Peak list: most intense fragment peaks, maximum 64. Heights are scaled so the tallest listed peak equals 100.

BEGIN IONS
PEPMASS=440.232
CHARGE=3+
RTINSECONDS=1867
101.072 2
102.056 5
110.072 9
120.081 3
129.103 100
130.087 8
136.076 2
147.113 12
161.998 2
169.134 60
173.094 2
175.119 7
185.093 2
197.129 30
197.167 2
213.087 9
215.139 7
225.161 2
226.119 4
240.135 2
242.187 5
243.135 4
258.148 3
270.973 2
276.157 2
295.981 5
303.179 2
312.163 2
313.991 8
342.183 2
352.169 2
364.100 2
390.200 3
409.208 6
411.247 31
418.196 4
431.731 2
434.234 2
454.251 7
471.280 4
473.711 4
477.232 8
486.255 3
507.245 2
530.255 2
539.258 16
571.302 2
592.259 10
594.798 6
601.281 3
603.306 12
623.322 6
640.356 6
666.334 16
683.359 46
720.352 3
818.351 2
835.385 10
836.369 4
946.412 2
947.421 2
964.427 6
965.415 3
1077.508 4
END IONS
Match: LKLEDKDSNEK [0.99]
Share of listed intensity explained: 54%
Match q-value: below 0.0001
Observed mass: 1317.674 Da
Stretches of unproven order: none
Fragment matches: y1 (147.113) | y2 (276.157) | y3 (390.200) | y4 (477.232) | y5 (592.259) | y6 (720.352) | y7 (835.385) | y7(2+) (418.196) | y8 (964.427) | y9 (1077.508) | y9(2+) (539.258) | y10(2+) (603.306) | b2 (242.187) | y1-H2O (129.103) | y1-NH3 (130.087) | y2-H2O (258.148) | y6-NH3(2+) (352.169) | y7-NH3 (818.351) | y8-H2O (946.412) | y8-H2O(2+) (473.711) | y9-H2O(2+) (530.255) | y10-NH3(2+) (594.798) | b2-NH3 (225.161) | b3-H2O(2+) (169.134) | prec-H2O(3+) (434.234) | internal-KLED (486.255) | immonium E (102.056) | y8-H2O isotope (947.421)

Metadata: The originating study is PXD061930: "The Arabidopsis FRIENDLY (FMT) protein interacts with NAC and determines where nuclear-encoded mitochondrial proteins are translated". The sample material stems from Arabidopsis thaliana. Experimental condition: material: seedlings; time: 8 days growth, 6 h biotin labelling; medium: liquid medium; extract: streptavidin-purified biotinylated proteins, on-bead trypsin digest. Cleaved with trypsin. The instrument used was Q Exactive Plus.